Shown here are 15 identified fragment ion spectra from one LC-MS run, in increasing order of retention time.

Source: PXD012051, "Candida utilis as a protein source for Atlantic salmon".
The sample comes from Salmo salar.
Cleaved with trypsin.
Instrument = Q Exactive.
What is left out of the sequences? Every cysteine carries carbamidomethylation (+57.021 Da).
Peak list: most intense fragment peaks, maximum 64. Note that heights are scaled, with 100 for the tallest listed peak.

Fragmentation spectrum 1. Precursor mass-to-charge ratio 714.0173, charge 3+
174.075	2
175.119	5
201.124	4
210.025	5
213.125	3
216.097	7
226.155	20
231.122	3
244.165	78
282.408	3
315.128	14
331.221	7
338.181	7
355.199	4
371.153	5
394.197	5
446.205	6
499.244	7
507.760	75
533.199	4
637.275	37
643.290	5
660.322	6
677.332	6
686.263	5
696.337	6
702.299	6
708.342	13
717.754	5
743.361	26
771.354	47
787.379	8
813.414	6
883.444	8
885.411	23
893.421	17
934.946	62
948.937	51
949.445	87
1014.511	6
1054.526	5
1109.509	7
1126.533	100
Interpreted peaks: 244.165 y2, 787.379 y7, 394.197 y7²⁺, 1014.511 y9, 507.760 y9²⁺, 315.128 b3, 702.299 b6, 1126.533 b10, 677.332 b12²⁺, 948.937 b17²⁺, 226.155 y2-H2O, 355.199 y3-NH3, 499.244 y9-NH3²⁺, 1109.509 b10-NH3, 216.097 a2, 708.342 precursor-NH3³⁺, 949.445 b17²⁺ iso1
Best hit: NEAACRLPVDARPCTGQPK
Chance of being right: 90%
Formula: C87H146N30O29S2

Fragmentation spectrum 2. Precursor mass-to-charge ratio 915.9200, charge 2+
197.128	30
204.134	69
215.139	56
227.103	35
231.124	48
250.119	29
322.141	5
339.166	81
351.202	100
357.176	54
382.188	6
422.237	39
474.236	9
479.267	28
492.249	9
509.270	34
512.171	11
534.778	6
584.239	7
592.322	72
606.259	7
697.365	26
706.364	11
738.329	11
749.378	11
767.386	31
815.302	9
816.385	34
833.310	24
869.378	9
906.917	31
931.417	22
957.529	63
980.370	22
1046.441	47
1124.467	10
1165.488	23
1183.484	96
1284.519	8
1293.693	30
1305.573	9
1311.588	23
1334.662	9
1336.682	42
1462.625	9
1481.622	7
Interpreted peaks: 204.134 y2, 351.202 y3, 422.237 y4, 509.270 y5, 816.385 y8, 931.417 y9, 1046.441 y10, 1183.484 y11, 1311.588 y12, 357.176 b3, 492.249 y5-NH3, 1165.488 y11-H2O, 339.166 b3-H2O, 767.386 b6-H2O, 1462.625 b13-H2O, 215.139 a2, 906.917 precursor-H2O²⁺, 322.141 int YSA
Best hit: ELNYKHDDGSYSAFGK
Chance of being right: 99%
Formula: C81H115N21O28

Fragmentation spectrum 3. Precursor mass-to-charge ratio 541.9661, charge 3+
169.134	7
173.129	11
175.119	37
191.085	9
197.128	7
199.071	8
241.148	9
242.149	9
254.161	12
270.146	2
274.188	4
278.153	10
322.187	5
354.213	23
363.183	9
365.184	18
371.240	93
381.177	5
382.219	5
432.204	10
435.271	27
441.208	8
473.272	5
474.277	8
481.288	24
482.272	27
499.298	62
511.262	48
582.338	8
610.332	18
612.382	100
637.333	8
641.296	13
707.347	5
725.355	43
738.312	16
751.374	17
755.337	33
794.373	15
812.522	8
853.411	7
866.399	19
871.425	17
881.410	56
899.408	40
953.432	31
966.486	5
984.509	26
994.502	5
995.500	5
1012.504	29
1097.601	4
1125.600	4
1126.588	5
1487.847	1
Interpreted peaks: 175.119 y1, 274.188 y2, 371.240 y3, 499.298 y4, 612.382 y5, 254.161 b2, 382.219 b4, 511.262 b5, 610.332 b6, 725.355 b7, 363.183 b7²⁺, 1012.504 b10, 354.213 y3-NH3, 481.288 y4-H2O, 482.272 y4-NH3, 707.347 b7-H2O, 794.373 b8-H2O, 881.410 b9-H2O, 441.208 b9-H2O²⁺, 994.502 b10-H2O, 582.338 a6, 984.509 a10, 169.134 int PV-CO, 197.128 int PV, 242.149 int LQ, 995.500 b10-H2O iso1
Best hit: RPGAEVDSSLLQPVR
Chance of being right: 99%
Formula: C69H118N22O23

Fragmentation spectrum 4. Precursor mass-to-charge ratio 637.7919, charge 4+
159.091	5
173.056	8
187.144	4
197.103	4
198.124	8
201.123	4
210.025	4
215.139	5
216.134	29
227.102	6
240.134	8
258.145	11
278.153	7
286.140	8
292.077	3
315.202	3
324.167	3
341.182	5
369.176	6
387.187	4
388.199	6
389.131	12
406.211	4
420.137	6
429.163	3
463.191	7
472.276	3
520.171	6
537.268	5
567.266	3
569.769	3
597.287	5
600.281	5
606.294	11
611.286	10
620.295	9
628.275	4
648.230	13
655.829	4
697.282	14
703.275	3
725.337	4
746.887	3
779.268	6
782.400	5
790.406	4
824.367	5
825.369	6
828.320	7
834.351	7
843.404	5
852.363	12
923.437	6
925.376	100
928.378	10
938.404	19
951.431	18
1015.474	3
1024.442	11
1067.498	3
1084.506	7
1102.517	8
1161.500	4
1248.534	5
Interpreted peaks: 278.153 y2, 406.211 y3, 697.282 y5, 828.320 y6, 925.376 y7, 463.191 y7²⁺, 1024.442 y8, 1161.500 y9, 1248.534 y10, 938.404 y16²⁺, 173.056 b2, 286.140 b3, 387.187 b4, 388.199 y3-H2O, 369.176 b4-H2O, 258.145 a3, 187.144 int IT-CO, 198.124 int SK-H2O, 215.139 int IT, 216.134 int SK, 227.102 int PE, 292.077 int MC, 324.167 int SHV, 389.131 int PMC, 420.137 int CMQ, 520.171 int PMCM, 628.275 int PEGTGW, 648.230 int PMCMQ, 779.268 int PMCMQM, 159.091 Imm-W
Best hit: DGITASKPEGTGWSHVPMCMQMK
Chance of being right: 99%
Formula: C107H170N30O34S4

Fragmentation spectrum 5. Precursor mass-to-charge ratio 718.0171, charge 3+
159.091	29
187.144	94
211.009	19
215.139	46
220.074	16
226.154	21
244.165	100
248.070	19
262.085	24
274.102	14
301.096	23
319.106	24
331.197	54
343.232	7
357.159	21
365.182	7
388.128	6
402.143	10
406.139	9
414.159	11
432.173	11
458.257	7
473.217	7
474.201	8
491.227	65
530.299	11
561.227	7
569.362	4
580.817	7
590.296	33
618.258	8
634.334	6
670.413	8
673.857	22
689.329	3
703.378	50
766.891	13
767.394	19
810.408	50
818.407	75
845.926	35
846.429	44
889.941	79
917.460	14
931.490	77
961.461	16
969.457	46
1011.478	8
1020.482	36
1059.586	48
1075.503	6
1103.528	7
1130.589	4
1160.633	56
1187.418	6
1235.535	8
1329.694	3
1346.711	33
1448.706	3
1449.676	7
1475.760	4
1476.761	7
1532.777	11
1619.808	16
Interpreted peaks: 244.165 y2, 331.197 y3, 491.227 y4, 590.296 y5, 703.378 y6, 818.407 y7, 931.490 y8, 1059.586 y9, 530.299 y9²⁺, 1160.633 y10, 580.817 y10²⁺, 1346.711 y11, 673.857 y11²⁺, 1475.760 y12, 1532.777 y13, 766.891 y13²⁺, 1619.808 y14, 810.408 y14²⁺, 845.926 y15²⁺, 969.457 y17²⁺, 215.139 b2, 1449.676 b13, 226.154 y2-H2O, 473.217 y4-H2O, 474.201 y4-NH3, 1329.694 y11-NH3, 357.159 b3-H2O, 187.144 a2, 220.074 int CS-CO, 248.070 int CS, 262.085 int TC, 274.102 int SGE, 301.096 int CSA-H2O, 319.106 int CSA, 343.232 int TKL, 406.139 int CSAS, 458.257 int TKLD, 159.091 Imm-W, 767.394 y13²⁺ iso1, 846.429 y15²⁺ iso1
Best hit: ITCSASGEWTKLDLVCSPK
Chance of being right: 99%
Formula: C92H150N24O31S2

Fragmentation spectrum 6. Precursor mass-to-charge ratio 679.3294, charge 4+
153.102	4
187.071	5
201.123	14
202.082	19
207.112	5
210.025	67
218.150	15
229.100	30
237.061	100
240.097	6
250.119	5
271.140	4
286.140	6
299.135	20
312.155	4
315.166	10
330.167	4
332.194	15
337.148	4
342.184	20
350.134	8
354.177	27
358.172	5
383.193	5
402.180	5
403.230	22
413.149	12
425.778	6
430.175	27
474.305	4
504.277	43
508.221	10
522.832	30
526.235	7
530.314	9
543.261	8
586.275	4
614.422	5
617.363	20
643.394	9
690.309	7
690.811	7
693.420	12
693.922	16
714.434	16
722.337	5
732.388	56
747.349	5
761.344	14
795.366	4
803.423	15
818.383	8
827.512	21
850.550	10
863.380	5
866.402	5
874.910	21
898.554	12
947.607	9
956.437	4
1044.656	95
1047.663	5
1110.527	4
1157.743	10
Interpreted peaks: 218.150 y2, 332.194 y3, 403.230 y4, 504.277 y5, 617.363 y6, 732.388 y7, 803.423 y8, 863.380 b8, 761.344 b13²⁺, 874.910 b15²⁺, 956.437 b16²⁺, 201.123 y2-NH3, 315.166 y3-NH3, 1110.527 b10-H2O, 866.402 b15-NH3²⁺, 312.155 int DLT-H2O, 330.167 int DLT, 350.134 int YGE, 358.172 int TANA, 402.180 int HTY
Best hit: AAYGEEELKHTYEINYADLTANAK
Chance of being right: 90%
Formula: C120H180N30O42

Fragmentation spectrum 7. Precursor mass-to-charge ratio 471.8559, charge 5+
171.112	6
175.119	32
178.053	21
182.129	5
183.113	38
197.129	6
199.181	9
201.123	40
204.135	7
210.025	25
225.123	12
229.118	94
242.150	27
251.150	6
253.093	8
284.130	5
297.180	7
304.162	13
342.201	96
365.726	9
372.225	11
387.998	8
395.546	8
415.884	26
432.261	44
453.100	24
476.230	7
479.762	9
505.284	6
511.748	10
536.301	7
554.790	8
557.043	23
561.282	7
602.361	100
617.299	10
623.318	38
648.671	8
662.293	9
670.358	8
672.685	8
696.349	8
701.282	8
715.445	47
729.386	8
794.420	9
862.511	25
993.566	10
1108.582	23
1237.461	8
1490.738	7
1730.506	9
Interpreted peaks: 175.119 y1, 304.162 y2, 432.261 y3, 602.361 y5, 715.445 y6, 862.511 y7, 1108.582 y9, 554.790 y9²⁺, 623.318 y10²⁺, 415.884 y10³⁺, 648.671 y16³⁺, 242.150 b2, 225.123 b2-NH3, 171.112 int VA, 201.123 int EV-CO, 229.118 int EV, 251.150 int LH, 253.093 int HD, 342.201 int EVL
Best hit: LQVADNKEVLHDMFLGLKER
Chance of being right: 99%
Formula: C104H171N29O31S

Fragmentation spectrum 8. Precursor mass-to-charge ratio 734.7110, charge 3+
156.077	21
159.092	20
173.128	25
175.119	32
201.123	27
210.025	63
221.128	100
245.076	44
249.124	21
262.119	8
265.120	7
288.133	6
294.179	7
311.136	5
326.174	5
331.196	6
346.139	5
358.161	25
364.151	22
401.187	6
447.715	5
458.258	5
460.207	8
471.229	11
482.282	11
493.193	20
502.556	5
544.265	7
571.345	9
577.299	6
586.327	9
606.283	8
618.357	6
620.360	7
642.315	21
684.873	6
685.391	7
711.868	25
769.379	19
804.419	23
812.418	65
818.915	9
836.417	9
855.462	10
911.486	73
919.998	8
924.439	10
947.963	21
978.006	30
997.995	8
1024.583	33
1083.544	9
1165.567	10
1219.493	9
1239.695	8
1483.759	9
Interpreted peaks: 175.119 y1, 482.282 y4, 642.315 y5, 812.418 y7, 911.486 y8, 1024.583 y9, 1239.695 y11, 620.360 y11²⁺, 684.873 y12²⁺, 1483.759 y13, 855.462 y15²⁺, 919.998 y16²⁺, 249.124 b2, 364.151 b3, 493.193 b4, 606.283 b5, 346.139 b3-H2O, 221.128 a2, 245.076 int DE, 358.161 int DEI, 458.258 int ESKI, 460.207 int DESK
Best hit: TFDEIIDESKIVGLCGLHR
Chance of being right: 99%
Formula: C96H156N26O31S

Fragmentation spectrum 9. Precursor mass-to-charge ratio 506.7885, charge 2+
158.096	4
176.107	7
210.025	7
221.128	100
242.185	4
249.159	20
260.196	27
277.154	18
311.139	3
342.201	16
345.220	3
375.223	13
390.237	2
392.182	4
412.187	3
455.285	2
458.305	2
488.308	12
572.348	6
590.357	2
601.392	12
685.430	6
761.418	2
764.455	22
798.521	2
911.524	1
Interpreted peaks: 260.196 y2, 375.223 y3, 488.308 y4, 601.392 y5, 764.455 y6, 911.524 y7, 412.187 b3, 242.185 y2-H2O, 221.128 a2, 249.159 int YL-CO, 277.154 int YL, 311.139 int FY, 342.201 int LLD, 390.237 int YLL, 455.285 int LLDL
Best hit: TFYLLDLK
Chance of being right: 99%
Formula: C50H77N9O13

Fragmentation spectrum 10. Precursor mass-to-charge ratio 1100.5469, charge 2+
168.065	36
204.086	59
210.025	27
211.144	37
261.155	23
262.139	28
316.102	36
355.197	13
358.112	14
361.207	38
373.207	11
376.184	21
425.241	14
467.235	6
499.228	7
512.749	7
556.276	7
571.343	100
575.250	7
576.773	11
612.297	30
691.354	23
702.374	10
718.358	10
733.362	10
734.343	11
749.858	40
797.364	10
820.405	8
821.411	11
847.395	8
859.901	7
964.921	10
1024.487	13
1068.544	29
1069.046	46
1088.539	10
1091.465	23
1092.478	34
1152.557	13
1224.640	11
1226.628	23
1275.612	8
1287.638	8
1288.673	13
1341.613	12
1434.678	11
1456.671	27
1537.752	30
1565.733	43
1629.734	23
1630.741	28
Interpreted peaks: 262.139 y2, 361.207 y3, 571.343 y5, 702.374 y6, 797.364 b7, 1024.487 b9, 512.749 b9²⁺, 1152.557 b10, 576.773 b10²⁺, 612.297 b11²⁺, 749.858 b13²⁺, 1629.734 b14, 859.901 y15-H2O²⁺, 733.362 b7-CH4SO, 1287.638 b12-CH4SO, 1068.544 precursor-CH4SO²⁺, 425.241 int PLVD, 1069.046 precursor-CH4SO²⁺ iso1, 1630.741 b14 iso1
Best hit: [-17.0265]-QVRPM[+15.9949]ADNLQAQFMPLVDK
Chance of being right: 90%
Formula: C96H154N26O29S2

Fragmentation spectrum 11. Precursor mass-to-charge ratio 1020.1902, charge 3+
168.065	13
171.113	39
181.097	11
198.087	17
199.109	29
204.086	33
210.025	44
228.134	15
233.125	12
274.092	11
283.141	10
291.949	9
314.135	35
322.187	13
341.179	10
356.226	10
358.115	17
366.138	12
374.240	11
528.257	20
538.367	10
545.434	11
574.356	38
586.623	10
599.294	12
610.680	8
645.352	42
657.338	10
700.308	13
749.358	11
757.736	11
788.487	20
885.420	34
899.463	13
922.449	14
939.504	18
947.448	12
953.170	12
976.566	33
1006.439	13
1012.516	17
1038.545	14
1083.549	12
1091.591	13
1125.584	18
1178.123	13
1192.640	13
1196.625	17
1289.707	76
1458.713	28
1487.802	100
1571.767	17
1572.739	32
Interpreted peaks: 374.240 y3, 574.356 y5, 788.487 y7, 976.566 y9, 1091.591 y10, 1192.640 y11, 1289.707 y12, 645.352 y12²⁺, 1487.802 y14, 939.504 y17²⁺, 1571.767 b15, 198.087 b3-H2O, 358.115 b4-H2O, 171.113 int VA, 181.097 int PT-H2O, 199.109 int PT, 228.134 int VQ, 314.135 int PTD, 322.187 int ALH, 528.257 int LHYN
Best hit: GSACASVQVALHYNIPTPTDSTTLSIQVK
Chance of being right: 90%
Formula: C132H216N36O45S

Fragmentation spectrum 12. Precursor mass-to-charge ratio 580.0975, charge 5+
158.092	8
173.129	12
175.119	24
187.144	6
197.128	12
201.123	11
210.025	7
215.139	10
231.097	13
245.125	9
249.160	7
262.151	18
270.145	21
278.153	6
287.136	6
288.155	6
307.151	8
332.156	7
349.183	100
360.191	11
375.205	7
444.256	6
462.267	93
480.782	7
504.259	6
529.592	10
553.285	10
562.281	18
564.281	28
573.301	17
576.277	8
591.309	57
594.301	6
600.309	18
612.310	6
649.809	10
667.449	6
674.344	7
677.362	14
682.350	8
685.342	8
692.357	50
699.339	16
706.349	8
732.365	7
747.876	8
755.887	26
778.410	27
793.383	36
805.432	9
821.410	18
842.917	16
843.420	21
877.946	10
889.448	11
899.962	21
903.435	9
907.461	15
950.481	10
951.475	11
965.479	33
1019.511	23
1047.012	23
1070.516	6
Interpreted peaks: 175.119 y1, 262.151 y2, 349.183 y3, 462.267 y4, 591.309 y5, 692.357 y6, 821.410 y21³⁺, 288.155 b3, 1019.511 b9, 793.383 b14²⁺, 842.917 b15²⁺, 562.281 b15³⁺, 158.092 y1-NH3, 245.125 y2-NH3, 332.156 y3-NH3, 444.256 y4-H2O, 573.301 y5-H2O, 674.344 y6-H2O, 951.475 y8-NH3, 270.145 b3-H2O, 173.129 int SL-CO, 187.144 int LT-CO, 197.128 int LT-H2O, 201.123 int SL, 215.139 int LT, 231.097 int TE, 843.420 b15²⁺ iso1
Best hit: SSLFVDRVDAKDDHVLMYLTELSSR
Chance of being right: 99%
Formula: C126H202N34O42S

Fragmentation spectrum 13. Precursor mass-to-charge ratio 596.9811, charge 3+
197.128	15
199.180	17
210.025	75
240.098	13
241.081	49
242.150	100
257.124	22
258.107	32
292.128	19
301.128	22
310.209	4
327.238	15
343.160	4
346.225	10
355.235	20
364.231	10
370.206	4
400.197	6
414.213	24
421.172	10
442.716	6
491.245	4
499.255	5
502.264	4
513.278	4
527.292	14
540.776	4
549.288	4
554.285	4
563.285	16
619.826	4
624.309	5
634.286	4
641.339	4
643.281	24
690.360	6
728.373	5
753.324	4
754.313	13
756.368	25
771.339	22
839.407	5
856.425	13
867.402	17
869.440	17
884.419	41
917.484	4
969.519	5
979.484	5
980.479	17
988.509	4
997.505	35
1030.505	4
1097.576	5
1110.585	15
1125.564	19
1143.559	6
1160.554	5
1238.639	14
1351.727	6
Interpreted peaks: 257.124 b2, 370.206 b3, 499.255 b4, 869.440 b7, 997.505 b8, 1125.564 b9, 563.285 b9²⁺, 240.098 b2-NH3, 980.479 b8-NH3, 554.285 b9-H2O²⁺
Best hit: QQIEQNKQQM[+15.9949]IKEK
Chance of being right: 90%
Formula: C74H129N23O26S

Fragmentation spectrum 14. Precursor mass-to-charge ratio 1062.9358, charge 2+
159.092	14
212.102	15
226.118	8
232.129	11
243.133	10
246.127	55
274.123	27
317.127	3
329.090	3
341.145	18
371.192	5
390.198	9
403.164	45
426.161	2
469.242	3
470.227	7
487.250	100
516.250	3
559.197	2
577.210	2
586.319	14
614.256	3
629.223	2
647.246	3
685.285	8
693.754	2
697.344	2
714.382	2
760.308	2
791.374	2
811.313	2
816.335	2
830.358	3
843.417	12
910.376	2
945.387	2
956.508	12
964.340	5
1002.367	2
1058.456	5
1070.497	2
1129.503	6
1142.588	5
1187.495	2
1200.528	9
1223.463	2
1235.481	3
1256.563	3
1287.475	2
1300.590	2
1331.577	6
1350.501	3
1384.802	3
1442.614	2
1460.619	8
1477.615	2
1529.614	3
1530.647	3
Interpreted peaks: 232.129 y2, 274.123 b2, 403.164 b3, 516.250 b4, 1129.503 b9, 1200.528 b10, 1331.577 b11, 1460.619 b12, 647.246 y6-H2O, 1442.614 b12-H2O, 246.127 a2, 317.127 int GCV
Best hit: CLEIDDFVHAMESEGCVN
Chance of being right: 90%
Formula: C87H133N23O33S3

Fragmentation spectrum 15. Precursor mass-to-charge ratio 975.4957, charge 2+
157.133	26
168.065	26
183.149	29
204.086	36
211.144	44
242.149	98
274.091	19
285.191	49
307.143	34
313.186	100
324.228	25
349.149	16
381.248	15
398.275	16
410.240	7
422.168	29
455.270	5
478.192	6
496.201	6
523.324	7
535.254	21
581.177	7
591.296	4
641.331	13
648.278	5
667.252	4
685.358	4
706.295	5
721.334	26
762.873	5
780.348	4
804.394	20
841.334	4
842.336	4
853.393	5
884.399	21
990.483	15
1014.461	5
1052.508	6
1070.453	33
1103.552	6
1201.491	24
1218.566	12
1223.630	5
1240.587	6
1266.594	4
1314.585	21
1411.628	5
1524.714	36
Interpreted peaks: 307.143 y2, 422.168 y3, 535.254 y4, 721.334 y5, 884.399 y6, 1070.453 y8, 1201.491 y9, 1314.585 y10, 1524.714 y12, 762.873 y12²⁺, 242.149 b3, 313.186 b4, 523.324 b6, 157.133 a2, 285.191 a4, 183.149 int LP-CO, 211.144 int LP, 324.228 int LPL, 455.270 int PLLM, 641.331 int PLLMGE
Best hit: AIGALPLLMGEYWIDCK
Chance of being right: 99%
Formula: C90H140N20O24S2